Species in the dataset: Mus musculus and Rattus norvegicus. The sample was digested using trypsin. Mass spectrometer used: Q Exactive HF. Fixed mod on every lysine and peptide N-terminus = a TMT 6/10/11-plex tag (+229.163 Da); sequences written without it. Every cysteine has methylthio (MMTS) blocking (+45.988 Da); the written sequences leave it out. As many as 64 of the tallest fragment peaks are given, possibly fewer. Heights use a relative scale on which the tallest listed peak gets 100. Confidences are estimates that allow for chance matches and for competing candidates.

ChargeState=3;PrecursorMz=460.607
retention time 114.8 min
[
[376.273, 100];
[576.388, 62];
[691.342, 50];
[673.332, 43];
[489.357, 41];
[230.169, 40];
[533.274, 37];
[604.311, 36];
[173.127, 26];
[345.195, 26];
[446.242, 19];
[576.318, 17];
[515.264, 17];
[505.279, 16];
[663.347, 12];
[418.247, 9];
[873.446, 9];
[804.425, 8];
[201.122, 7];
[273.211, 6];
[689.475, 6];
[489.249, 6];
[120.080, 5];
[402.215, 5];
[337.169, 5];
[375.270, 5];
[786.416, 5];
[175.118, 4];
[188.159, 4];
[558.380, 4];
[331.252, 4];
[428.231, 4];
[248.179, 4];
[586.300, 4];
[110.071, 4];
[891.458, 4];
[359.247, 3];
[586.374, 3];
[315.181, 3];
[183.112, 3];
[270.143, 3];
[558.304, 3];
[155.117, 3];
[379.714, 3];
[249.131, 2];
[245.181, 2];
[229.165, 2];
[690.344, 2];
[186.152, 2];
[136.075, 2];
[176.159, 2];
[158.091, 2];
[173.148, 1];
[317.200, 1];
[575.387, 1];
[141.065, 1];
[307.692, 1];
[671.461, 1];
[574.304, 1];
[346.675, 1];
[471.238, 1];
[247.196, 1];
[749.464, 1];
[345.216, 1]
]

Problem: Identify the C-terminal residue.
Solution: Lysine, K.

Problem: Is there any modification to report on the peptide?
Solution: No, nothing to report.

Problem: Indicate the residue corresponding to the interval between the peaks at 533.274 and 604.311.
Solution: Peak-to-peak difference 71.037; matches alanine (A), residue mass 71.037.

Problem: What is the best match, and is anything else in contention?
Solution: DTSASLSLK
Probability: 99%
Other contenders: -

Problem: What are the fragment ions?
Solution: 173.127 is SL-CO internal, 183.112 is SL-H2O internal, 201.122 is SL internal, 230.169 is intact tag, 245.181 is y2++, 317.200 is a1, 345.195 is b1, 359.247 is y1-NH3, 376.273 is y1, 418.247 is a2, 428.231 is b2-H2O, 446.242 is b2, 489.357 is y2, 505.279 is a3, 515.264 is b3-H2O, 533.274 is b3, 558.380 is y3-H2O, 576.318 is a4, 576.388 is y3, 586.300 is b4-H2O, 604.311 is b4, 663.347 is a5, 671.461 is y4-H2O, 673.332 is b5-H2O, 689.475 is y4, 691.342 is b5, 786.416 is b6-H2O, 804.425 is b6, 873.446 is b7-H2O, 891.458 is b7